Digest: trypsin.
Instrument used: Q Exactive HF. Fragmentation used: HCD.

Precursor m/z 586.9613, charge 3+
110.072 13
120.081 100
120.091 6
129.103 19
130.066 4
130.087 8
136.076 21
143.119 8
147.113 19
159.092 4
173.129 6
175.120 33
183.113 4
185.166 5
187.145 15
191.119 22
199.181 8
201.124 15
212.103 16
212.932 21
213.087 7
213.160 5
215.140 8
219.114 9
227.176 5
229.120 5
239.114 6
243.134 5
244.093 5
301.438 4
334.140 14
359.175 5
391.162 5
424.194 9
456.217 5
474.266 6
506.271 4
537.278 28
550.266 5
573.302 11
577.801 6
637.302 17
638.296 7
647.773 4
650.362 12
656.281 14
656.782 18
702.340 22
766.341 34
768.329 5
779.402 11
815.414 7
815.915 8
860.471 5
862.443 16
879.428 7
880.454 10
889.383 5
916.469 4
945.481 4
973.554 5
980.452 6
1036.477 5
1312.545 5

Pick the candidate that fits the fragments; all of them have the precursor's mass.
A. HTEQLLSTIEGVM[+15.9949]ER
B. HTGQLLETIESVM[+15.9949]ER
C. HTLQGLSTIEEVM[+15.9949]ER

Answer: B
Matched b and y fragment ions: 3 for A, 11 for B and 5 for C.

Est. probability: 99%
Fragment assignments: immonium H (110.072) | y1 (175.120) | b2 (239.114) | b4 (424.194) | b5 (537.278) | y4 (550.266) | y5-CH4SO (573.302) | y5 (637.302) | b6 (650.362) | y6-CH4SO (702.340) | y6 (766.341) | b7 (779.402) | b8-H2O (862.443) | y7 (879.428) | b8 (880.454) | y8-CH4SO (916.469)